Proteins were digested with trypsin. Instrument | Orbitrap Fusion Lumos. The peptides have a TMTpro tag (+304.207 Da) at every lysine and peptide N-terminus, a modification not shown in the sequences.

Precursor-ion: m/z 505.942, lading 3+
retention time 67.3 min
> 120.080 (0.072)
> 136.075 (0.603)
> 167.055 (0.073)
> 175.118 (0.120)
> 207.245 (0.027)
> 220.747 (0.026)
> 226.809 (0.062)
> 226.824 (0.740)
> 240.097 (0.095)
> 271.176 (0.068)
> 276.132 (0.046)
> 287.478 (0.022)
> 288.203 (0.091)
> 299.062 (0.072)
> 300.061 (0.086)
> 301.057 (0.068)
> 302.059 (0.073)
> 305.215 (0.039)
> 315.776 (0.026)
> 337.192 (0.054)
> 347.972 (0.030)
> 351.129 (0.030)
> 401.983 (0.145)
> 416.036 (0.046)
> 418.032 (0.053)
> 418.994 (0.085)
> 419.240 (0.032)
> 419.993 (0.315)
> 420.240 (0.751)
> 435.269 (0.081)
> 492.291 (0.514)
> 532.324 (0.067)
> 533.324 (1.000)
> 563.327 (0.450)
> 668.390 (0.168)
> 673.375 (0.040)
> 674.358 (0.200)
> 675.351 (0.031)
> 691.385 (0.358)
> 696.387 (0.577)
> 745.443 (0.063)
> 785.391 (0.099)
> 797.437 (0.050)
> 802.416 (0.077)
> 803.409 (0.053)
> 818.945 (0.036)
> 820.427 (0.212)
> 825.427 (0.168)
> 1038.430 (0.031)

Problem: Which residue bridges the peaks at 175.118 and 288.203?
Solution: Gap 113.085: leucine or isoleucine (L/I), residue mass 113.084.

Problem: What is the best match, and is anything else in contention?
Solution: DLYEQAGFIR
Estimated confidence: 0.99

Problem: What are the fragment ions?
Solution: 533.324 -> b2; 420.240 -> b1; 136.075 -> imm. Y; 696.387 -> b3; 492.291 -> y4; 563.327 -> y5; 691.385 -> y6; 820.427 -> y7; 674.358 -> y6-NH3; 668.390 -> a3; 825.427 -> b4; 175.118 -> y1; 288.203 -> y2; 435.269 -> y3; 802.416 -> y7-H2O; 120.080 -> imm. F; 271.176 -> y2-NH3; 797.437 -> a4; 276.132 -> int AGF; 305.215 -> cleaved tag

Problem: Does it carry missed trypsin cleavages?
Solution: None.

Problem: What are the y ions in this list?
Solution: y1, y2, y3, y4, y5, y6 and y7.

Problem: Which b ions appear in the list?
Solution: b1, b2, b3 and b4.